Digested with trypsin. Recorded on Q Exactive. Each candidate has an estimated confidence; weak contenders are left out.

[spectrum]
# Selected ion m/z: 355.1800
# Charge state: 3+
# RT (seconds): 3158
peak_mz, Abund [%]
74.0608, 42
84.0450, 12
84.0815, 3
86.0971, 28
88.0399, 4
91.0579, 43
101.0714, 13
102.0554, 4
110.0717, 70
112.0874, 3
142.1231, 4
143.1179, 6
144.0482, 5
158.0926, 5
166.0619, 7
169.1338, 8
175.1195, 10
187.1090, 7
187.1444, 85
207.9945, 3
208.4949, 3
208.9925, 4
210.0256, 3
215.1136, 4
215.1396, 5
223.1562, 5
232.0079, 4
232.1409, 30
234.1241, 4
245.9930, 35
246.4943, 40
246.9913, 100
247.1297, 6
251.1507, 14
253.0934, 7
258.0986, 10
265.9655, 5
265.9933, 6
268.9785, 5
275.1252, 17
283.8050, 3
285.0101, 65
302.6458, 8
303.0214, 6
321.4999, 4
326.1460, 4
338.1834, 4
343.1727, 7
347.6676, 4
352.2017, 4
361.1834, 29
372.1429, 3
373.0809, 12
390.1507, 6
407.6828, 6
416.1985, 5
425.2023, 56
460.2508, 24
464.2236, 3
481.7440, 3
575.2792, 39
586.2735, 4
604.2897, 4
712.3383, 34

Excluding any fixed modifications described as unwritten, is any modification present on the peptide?
None to report.

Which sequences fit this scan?
TLHHDVEGR (0.99)

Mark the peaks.
a2 187.1444
H immonium 110.0717
y7^2+ 425.2023
a1 74.0608
y5 575.2792
y6 712.3383
y2 232.1409
y3 361.1834
L/I immonium 86.0971
y4 460.2508
int HH 275.1252
int LH 251.1507
E-H2O immonium 84.0450
y1 175.1195
b5^2+ 302.6458
y3-H2O 343.1727
int HD 253.0934
int HHD 390.1507
int HH-CO 247.1297
int LH-CO 223.1562
y1-NH3 158.0926
b2 215.1396
y7-H2O^2+ 416.1985
y6-H2O^2+ 347.6676
b5 604.2897
b5-H2O 586.2735
E immonium 102.0554
b3 352.2017
D immonium 88.0399
y2-NH3 215.1136
y8^3+ 321.4999
y7^3+ 283.8050
R-NH3 immonium 112.0874
y8^2+ 481.7440